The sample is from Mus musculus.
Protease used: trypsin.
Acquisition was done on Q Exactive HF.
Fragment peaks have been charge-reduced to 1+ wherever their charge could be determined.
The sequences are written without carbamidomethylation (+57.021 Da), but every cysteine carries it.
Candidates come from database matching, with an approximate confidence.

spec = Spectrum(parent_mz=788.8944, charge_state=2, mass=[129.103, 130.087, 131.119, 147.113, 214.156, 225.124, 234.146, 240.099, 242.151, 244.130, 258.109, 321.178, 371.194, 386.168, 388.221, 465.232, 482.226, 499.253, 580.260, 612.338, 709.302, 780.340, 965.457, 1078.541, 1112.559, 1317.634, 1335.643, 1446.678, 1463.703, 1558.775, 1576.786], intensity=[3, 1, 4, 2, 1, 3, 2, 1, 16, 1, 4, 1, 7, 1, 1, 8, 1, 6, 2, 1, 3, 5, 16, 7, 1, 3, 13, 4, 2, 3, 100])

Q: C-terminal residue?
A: Lysine, i.e. K.

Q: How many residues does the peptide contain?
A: It contains 15 residues.

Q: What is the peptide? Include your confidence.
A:
1. LQEQLGKAEDGSSSK | 99%

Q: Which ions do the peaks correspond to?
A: 129.103 y1-H2O | 130.087 y1-NH3 | 147.113 y1 | 214.156 a2 | 225.124 b2-NH3 | 234.146 y2 | 240.099 internal QE-H2O | 242.151 b2 | 258.109 internal QE | 321.178 y3 | 371.194 b3 | 386.168 internal QEQ | 465.232 y5 | 482.226 b4-NH3 | 499.253 b4 | 580.260 y6 | 612.338 b5 | 709.302 y7 | 780.340 y8 | 965.457 y10 | 1078.541 y11 | 1112.559 b10 | 1317.634 y13-H2O | 1335.643 y13 | 1446.678 y14-NH3 | 1463.703 y14 | 1576.786 precursor

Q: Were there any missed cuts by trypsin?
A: The chain stayed uncut after K7, which makes 1.

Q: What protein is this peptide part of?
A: Ribosome-binding protein 1 (Rrbp1, Q99PL5), residues 1586 to 1600.

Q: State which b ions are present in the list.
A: b2, b3, b4, b5 and b10.

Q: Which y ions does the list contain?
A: y1, y2, y3, y5, y6, y7, y8, y10, y11, y13 and y14.